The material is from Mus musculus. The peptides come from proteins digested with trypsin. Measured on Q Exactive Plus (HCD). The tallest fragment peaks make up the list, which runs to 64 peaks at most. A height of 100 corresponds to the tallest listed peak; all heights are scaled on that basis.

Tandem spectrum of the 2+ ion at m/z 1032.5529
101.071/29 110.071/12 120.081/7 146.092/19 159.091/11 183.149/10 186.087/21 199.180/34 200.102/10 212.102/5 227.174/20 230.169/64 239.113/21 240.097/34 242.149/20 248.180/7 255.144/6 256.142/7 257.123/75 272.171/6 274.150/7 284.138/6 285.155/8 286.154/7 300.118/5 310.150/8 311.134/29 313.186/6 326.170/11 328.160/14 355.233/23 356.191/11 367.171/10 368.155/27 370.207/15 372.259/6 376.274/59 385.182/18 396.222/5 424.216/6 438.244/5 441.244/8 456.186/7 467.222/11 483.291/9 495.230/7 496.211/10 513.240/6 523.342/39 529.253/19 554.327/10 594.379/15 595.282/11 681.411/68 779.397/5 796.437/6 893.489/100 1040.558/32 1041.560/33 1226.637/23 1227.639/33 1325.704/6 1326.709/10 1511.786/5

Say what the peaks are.
101.071 → imm(Q)
120.081 → imm(F)
159.091 → imm(W)
199.180 → a2
227.174 → b2
230.169 → tag ion
257.123 → int(QAG)
285.155 → int(GQV)
300.118 → int(PDS)
328.160 → int(QQA)
355.233 → b3
356.191 → int(AGQV)
370.207 → int(IQQ)
376.274 → y1
385.182 → int(QQAG)
441.244 → int(IQQA)
483.291 → b4
523.342 → y2
554.327 → b5
594.379 → y3
681.411 → y4
796.437 → y5
893.489 → y6
1040.558 → y7
1041.560 → y7 isotope
1226.637 → y8
1227.639 → y8 isotope
1325.704 → y9

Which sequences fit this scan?
IIQQAGQVWFPDSAFK(tmt) (very high, 99%)

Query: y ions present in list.
y1, y2, y3, y4, y5, y6, y7, y8 and y9.

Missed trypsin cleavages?
Count: 0.